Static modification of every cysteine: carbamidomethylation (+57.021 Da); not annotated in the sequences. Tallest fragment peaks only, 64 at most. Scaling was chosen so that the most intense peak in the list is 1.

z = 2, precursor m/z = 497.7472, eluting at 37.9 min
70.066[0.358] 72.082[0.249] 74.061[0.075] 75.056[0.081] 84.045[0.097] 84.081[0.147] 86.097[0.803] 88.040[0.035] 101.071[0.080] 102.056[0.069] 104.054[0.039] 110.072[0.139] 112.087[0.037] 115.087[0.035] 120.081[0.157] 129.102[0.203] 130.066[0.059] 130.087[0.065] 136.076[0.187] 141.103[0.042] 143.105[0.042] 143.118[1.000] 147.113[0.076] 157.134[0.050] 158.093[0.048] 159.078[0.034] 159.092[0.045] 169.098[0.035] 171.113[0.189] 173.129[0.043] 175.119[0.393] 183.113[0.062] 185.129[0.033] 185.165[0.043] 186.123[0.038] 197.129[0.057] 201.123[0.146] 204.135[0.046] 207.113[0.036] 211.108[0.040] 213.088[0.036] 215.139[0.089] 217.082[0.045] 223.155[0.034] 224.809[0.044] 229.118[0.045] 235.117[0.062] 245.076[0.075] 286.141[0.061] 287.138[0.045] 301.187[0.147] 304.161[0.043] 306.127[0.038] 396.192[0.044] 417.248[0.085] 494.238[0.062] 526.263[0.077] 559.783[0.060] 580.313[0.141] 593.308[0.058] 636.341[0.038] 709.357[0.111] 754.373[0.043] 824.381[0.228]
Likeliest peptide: GIDEYLER
How sure: 0.99
Other possibilities: n/a
Mods: none | Formula: C43H67N11O16 | Intensity explained: 55% | Backbone bonds with an ion: 6 of 7 | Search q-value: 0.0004 | Protein: ABC-F family ATP-binding cassette domain-containing protein (OGH68_14550, A0ABY6I6E9) | Protein positions: 500-507 | Organism: Streptomyces peucetius | Observed mass: 993.480 Da | Order taken from the database: G1-I2
What each peak is: {"a2": 143.12, "imm. L/I": 86.10, "y1": 175.12, "y6": 824.38, "b2": 171.11, "imm. Y": 136.08, "int. ID-CO": 201.12, "y4": 580.31, "y5": 709.36, "imm. E-H2O": 84.05, "y3": 417.25, "int. DE": 245.08, "imm. E": 102.06, "b3": 286.14, "y1-NH3": 158.09, "int. DE-CO": 217.08, "y2-NH3": 287.14, "int. ID": 229.12, "y2": 304.16, "imm. R-NH3": 112.09, "imm. D": 88.04}

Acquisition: The sample was sourced from Streptomyces peucetius subsp. caesius. Digestion protease: trypsin. The spectra come from Q Exactive HF, and fragmentation was by HCD.